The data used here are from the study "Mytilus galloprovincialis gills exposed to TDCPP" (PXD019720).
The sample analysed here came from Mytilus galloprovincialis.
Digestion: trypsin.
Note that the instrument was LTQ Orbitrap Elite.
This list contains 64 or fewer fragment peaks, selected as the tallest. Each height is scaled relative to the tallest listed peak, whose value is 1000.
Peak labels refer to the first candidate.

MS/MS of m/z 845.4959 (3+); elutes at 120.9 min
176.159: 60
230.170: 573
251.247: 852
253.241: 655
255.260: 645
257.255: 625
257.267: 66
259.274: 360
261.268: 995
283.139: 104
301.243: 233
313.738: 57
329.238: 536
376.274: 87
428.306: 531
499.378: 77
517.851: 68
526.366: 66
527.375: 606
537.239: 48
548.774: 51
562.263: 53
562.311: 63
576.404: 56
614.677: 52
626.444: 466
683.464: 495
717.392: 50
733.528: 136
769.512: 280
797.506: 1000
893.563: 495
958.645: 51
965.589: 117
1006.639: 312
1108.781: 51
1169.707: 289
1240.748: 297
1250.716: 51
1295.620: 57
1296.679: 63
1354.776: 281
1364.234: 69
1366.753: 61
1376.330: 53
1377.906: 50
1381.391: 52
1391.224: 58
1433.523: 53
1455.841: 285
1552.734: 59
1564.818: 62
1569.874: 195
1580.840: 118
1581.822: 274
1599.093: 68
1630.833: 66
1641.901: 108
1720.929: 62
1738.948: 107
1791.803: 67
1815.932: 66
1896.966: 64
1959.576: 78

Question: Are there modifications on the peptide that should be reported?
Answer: Yes. The peptide carries the following: a TMT 6/10/11-plex tag on the N-terminus, carbamidomethylation on C15, a TMT 6/10/11-plex tag on K16 and a TMT 6/10/11-plex tag on K17.

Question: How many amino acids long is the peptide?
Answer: Its length is 17 residues.

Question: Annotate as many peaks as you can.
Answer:
376.274	y_1 +K[TMT6plex]
733.528	y_2 +K[TMT6plex]
893.563	y_3 +C[Carbamidomethyl]
1006.639	y_4 +I
1169.707	y_5 +Y
1240.748	y_6 +A
1354.776	y_7 +N
1455.841	y_8 +T
1569.874	y_9 +N
329.238	b_1 +[TMT6plex]-V
428.306	b_2 +V
527.375	b_3 +V
626.444	b_4 +V
683.464	b_5 +G
797.506	b_6 +N
965.589	b_8 +PA
1641.901	b_14
1720.929	y_11-NH3
301.243	a_1
499.378	a_3
769.512	a_6
283.139	internal-NPA
230.170	cleaved tag

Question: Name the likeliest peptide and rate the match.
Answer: [TMT6plex]-VVVVGNPANTNAYIC[Carbamidomethyl]K[TMT6plex]K[TMT6plex]
Certainty: very high

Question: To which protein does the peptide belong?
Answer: Malate dehydrogenase (MGAL_10B049307, Q3S892), residues 126 to 142.

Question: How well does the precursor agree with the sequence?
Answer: A theoretical m/z of 845.4959 puts the error at 0.0 ppm.

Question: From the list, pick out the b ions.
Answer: b1, b2, b3, b4, b5, b6, b8 and b14.

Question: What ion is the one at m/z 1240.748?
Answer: m/z 1240.748 represents y_6, namely the last 6 residues (AYICKK), charge 1+.